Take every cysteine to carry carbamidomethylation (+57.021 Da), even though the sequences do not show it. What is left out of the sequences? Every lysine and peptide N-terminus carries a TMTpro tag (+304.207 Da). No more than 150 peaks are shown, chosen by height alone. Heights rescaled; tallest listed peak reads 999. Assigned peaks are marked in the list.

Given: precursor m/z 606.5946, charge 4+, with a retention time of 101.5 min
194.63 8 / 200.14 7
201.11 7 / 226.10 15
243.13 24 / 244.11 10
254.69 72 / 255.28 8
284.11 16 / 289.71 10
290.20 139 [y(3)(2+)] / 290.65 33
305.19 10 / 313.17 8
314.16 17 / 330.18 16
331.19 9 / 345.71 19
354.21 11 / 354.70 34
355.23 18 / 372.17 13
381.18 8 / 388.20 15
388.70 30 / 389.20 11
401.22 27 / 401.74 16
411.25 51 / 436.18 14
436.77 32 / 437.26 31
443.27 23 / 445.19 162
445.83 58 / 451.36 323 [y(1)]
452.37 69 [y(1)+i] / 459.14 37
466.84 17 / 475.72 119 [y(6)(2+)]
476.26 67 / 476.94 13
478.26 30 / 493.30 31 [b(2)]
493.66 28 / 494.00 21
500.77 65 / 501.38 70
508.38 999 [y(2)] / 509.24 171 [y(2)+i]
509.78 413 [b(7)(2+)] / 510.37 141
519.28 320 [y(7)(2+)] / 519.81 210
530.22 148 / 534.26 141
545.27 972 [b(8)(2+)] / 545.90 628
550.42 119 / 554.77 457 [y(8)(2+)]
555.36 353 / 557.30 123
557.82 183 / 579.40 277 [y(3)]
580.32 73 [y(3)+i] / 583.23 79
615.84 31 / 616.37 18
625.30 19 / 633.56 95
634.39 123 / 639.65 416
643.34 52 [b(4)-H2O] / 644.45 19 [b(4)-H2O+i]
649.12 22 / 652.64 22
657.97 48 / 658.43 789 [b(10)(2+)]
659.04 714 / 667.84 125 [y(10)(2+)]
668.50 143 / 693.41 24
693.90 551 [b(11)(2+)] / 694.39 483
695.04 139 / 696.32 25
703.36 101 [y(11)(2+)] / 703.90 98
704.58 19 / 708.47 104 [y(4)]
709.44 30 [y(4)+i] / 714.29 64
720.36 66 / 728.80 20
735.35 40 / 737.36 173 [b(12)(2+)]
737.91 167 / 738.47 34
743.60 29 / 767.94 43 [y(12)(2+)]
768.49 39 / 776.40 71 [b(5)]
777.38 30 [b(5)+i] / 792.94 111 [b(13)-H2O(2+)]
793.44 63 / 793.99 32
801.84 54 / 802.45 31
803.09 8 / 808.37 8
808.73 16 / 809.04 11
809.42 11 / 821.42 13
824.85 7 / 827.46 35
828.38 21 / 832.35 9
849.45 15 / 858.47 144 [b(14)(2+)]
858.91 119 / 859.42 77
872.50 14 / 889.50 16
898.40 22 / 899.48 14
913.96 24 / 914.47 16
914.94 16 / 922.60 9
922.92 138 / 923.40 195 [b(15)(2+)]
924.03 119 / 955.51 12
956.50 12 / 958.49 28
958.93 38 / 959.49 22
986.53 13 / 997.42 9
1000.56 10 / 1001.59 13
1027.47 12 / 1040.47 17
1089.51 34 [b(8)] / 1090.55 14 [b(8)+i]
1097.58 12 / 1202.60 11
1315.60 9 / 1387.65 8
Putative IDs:
1. TSPADLEALLASEIEAGK | very high, 99%
PTMs: only the fixed ones
Backbone bonds with an ion: 12 of 17
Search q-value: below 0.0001
Protein match: Elongation factor Ts (tsf, A0A291QGI1)
Position in protein: 105-122
Order taken from the database: T1-S2, P3-D5, E13-I14

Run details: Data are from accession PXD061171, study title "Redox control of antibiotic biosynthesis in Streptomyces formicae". The biological material was derived from Streptomyces formicae. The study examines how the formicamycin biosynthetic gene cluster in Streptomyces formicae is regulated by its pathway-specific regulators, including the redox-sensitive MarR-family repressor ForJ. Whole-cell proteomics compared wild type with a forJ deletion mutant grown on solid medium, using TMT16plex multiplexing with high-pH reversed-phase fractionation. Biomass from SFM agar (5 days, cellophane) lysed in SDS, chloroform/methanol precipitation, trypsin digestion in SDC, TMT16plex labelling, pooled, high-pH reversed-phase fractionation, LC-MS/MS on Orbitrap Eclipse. Sample conditions: material: whole-cell biomass; medium: SFM agar; time: 5 days growth. The digesting enzyme was trypsin. Fragment spectra were generated by CID and measured on Orbitrap Eclipse. Low-resolution MS/MS; allow 0.5 m/z on fragment masses.